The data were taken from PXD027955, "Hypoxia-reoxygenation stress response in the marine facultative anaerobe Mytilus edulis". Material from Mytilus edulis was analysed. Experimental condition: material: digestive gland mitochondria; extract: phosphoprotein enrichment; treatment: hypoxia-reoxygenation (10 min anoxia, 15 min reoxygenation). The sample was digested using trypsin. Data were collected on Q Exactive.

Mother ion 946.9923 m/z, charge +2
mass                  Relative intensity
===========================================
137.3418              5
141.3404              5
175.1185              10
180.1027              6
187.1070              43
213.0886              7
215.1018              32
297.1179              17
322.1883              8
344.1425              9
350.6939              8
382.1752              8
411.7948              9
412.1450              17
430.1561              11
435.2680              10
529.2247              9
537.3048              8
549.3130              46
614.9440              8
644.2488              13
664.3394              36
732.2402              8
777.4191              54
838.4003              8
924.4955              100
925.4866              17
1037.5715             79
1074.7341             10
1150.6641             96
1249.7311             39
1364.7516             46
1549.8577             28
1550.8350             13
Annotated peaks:
175.1185,y1+
187.1070,a2+
215.1018,b2+
322.1883,y2+
344.1425,b3+
430.1561,int. EGQD
435.2680,y3+
529.2247,b5+
549.3130,y4+
644.2488,b6+
664.3394,y5+
777.4191,y6+
838.4003,b8-H2O+
924.4955,y7+
1037.5715,y8+
1150.6641,y9+
1249.7311,y10+
1364.7516,y11+
1549.8577,y13+
Best match: DVEGQDVLLFIDNIFR (confident, 99%)
Formula: C86H133N21O27
Mass error: +1.1 ppm
Cleavages seen: 13 of 15
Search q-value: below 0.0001
Source protein: ATP synthase subunit beta (MEDL_31158, A0A8S3S6H1)
Residues: 273-288
Measured neutral mass: 1891.970 Da
Order taken from the database: D1-V2, G4-Q5